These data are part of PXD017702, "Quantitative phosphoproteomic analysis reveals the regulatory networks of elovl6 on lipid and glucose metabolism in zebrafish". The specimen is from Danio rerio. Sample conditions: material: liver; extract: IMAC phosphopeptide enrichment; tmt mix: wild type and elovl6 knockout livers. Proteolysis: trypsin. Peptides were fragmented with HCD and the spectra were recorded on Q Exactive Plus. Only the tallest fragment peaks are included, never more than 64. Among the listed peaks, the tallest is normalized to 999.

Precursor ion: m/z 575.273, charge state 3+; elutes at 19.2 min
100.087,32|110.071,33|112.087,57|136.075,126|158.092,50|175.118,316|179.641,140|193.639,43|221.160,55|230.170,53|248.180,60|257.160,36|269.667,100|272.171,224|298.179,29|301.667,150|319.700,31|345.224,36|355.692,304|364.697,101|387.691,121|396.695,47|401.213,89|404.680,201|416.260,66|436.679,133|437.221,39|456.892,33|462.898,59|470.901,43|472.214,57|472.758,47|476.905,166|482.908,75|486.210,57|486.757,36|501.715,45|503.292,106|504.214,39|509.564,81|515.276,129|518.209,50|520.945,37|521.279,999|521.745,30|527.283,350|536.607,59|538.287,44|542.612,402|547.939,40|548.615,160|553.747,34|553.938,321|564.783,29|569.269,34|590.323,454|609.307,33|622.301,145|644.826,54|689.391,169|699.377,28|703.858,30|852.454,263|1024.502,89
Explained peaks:
175.118	y1
345.224	y3
416.260	y4
503.292	y5
590.323	y6
689.391	y7
852.454	y8
1024.502	y10
193.639	b1²⁺
436.679	b5²⁺
518.209	b6²⁺
158.092	y1-NH3
257.160	y2-NH3
301.667	b3-H3PO4²⁺
387.691	b5-H3PO4²⁺
542.612	precursor-H3PO4³⁺
553.938	precursor-CH4SO³⁺
569.269	precursor-H2O³⁺
112.087	Imm-R-NH3
136.075	Imm-Y
230.170	whole tag
ID: (+229.16)-RM(+15.99)S(+79.97)GDYVSSAAVR 99%
Share of listed intensity explained: 41% | Bond coverage: 9 of 12 | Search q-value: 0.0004 | Protein match: Cordon-bleu protein-like 1b (cobll1b, A0A8M6Z2T6)